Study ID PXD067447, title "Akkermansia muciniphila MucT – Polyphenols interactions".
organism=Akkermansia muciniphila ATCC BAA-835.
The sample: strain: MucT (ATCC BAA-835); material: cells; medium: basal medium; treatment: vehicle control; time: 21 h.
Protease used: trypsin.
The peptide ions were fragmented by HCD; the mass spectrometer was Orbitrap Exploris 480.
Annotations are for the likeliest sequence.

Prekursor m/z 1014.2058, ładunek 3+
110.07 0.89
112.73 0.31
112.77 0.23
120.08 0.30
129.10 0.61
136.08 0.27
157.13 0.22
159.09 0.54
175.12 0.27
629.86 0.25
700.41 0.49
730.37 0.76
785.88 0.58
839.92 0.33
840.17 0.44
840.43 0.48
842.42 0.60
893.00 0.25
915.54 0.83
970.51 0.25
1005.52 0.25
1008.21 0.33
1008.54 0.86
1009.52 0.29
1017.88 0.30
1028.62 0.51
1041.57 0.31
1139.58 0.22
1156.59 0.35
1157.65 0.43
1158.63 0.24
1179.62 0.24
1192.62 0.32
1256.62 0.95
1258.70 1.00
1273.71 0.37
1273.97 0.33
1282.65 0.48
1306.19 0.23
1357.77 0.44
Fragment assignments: y1 at 175.12, y7 at 700.41, y9 at 915.54, y10 at 1028.62, y11 at 1157.65, y12 at 1258.70, y12^2 at 629.86, y13 at 1357.77, y16^2 at 893.00, b6 at 730.37, b11 at 1256.62, b13^2 at 785.88, b14^2 at 842.42, precursor-H2O^3 at 1008.21, precursor-NH3^3 at 1008.54, imm W at 159.09
Putative IDs:
1. TRTELEPENSVWQLVTEISKNGIVAAR - 90%
Modifications: none
Molecular formula: C132H218N38O44
Monoisotopic mass: 3039.5989 Da
Explained intensity: 52%
Cleavages seen: 10 of 26
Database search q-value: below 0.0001
Measured neutral mass: 3039.596 Da
Order not shown by the fragments: T1-E6, P7-V11, W12-Q13, S19-K20, N21-A26